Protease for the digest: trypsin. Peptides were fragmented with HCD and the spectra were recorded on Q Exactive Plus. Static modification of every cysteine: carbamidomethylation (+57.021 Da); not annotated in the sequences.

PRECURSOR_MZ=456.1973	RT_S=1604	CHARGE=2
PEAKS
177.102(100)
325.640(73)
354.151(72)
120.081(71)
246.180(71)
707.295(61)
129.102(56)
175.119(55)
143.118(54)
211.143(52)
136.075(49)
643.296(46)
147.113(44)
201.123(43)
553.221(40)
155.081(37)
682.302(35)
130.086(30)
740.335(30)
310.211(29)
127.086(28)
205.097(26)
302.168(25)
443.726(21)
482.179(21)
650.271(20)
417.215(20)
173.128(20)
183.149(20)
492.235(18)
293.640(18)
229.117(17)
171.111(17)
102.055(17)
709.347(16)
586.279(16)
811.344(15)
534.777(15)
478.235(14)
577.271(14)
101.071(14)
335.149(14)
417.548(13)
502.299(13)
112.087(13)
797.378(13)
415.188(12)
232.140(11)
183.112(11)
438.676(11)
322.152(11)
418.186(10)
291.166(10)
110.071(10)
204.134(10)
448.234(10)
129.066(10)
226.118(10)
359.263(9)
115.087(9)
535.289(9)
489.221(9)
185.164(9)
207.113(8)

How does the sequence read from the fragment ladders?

The 2+ precursor at m/z 456.1973 corresponds to a neutral mass of 910.380 Da.

The y series is read from the C-terminus and starts from water plus a proton (19.018):
y1 175.119: +156.101 = R
y2 335.149: +160.030 = C(+57.02)
y3 482.179: +147.030 = M(+15.99)
y4 553.221: +71.042 = A
y5 650.271: +97.050 = P
y6 707.295: +57.024 = G
Difference between MH+ and the last y ion: 204.09 = maybe F + G; order not shown

Reading, N- to C-terminus: <204.09>GPAM(+15.99)CR (unresolved stretches are given as masses).

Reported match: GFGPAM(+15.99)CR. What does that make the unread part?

204.09 Da is GF, whose residues add up to 204.090.
The peptide's calculated mass is 910.379 Da.

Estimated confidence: 99%
Fragment matches: 112.087 immonium R-NH3; 120.081 immonium F; 175.119 y1+; 177.102 a2+; 205.097 b2+; 226.118 internal GPA; 293.640 y5-CH4SO++; 322.152 y6-CH4SO++; 325.640 y5++; 335.149 y2+; 354.151 y6++; 418.186 y3-CH4SO+; 482.179 y3+; 489.221 y4-CH4SO+; 553.221 y4+; 586.279 y5-CH4SO+; 643.296 y6-CH4SO+; 650.271 y5+; 707.295 y6+